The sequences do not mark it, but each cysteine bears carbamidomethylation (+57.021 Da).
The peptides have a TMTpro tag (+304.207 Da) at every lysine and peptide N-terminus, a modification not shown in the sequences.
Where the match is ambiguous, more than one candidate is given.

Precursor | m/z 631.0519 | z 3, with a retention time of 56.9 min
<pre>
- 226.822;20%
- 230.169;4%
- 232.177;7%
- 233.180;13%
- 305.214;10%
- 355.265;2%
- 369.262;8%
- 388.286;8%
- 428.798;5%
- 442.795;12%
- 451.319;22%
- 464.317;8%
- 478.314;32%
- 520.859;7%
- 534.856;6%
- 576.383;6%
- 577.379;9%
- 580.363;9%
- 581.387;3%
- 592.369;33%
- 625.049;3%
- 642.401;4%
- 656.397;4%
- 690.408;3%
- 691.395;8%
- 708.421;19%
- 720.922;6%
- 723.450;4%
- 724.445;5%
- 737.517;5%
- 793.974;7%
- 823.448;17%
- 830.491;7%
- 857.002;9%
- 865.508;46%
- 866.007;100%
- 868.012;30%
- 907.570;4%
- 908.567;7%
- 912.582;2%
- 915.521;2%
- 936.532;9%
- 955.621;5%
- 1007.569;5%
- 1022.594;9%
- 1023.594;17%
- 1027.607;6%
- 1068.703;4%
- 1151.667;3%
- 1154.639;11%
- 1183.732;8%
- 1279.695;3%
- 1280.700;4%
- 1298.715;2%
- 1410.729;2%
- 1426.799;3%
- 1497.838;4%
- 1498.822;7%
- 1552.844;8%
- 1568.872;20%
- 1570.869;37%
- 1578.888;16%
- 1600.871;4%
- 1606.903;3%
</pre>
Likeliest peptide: KFAIDQEK, 99%
Mass error: -3.0 ppm
Bond coverage: 7 of 7
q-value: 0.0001
Peak assignments:
y1	451.32
y2	580.36
y3	708.42
y4	823.45
y5	936.53
y6	1007.57
y7	1154.64
b1	737.52
b1++	369.26
b2++	442.80
b3	955.62
b3++	478.31
b4	1068.70
b4++	534.86
b5	1183.73
b5++	592.37
b6++	656.40
b7++	720.92
y3-H2O	690.41
y3-NH3	691.40
precursor-H2O+++	625.05
intact tag	305.21

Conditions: enzyme=trypsin. The data come from Orbitrap Fusion Lumos.